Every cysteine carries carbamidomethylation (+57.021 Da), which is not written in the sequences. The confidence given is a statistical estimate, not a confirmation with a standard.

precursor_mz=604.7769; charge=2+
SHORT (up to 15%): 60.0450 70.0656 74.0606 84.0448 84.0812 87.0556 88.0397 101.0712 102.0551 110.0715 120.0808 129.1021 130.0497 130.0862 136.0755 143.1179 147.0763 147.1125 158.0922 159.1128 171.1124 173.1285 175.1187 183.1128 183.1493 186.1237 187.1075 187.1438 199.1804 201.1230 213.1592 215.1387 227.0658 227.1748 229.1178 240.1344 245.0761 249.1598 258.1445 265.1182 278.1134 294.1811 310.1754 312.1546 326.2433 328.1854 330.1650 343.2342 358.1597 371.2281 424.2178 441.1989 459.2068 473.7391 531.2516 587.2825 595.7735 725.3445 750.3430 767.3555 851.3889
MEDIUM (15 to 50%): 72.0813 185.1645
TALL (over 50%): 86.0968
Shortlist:
1. (ac)-SDLTYYNYK	confident, 99%
Precursor error: -0.4 ppm | Share of listed intensity explained: 66% | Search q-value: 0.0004 | Order not fixed by the main ion series: none
Assignments:
| m/z | ion |
|---|---|
| 147.1125 | y1 |
| 310.1754 | y2 |
| 424.2178 | y3 |
| 587.2825 | y4 |
| 750.3430 | y5 |
| 851.3889 | y6 |
| 130.0497 | b1 |
| 245.0761 | b2 |
| 358.1597 | b3 |
| 459.2068 | b4 |
| 129.1021 | y1-H2O |
| 130.0862 | y1-NH3 |
| 473.7391 | y7-H2O 2+ |
| 531.2516 | y8-H2O 2+ |
| 227.0658 | b2-H2O |
| 441.1989 | b4-H2O |
| 102.0551 | a1 |
| 330.1650 | a3 |
| 595.7735 | precursor-H2O 2+ |
| 187.1438 | int(LT-CO) |
| 201.1230 | int(DL-CO) |
| 215.1387 | int(LT) |
| 229.1178 | int(DL) |
| 265.1182 | int(TY) |
| 278.1134 | int(YN) |
| 60.0450 | imm. S |
| 74.0606 | imm. T |
| 84.0812 | imm. K-NH3 |
| 86.0968 | imm. L/I |
| 87.0556 | imm. N |
| 88.0397 | imm. D |
| 136.0755 | imm. Y |

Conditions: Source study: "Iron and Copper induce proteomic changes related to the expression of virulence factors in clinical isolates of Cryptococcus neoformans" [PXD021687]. In terms of species, the sample is from Cryptococcus neoformans VNI. Conditions of this sample: strain: clinical isolate 2807 (VNI); material: cytoplasmic protein extract of yeast cells; medium: minimal medium. Protein digestion was performed with trypsin. The data come from Q Exactive HF.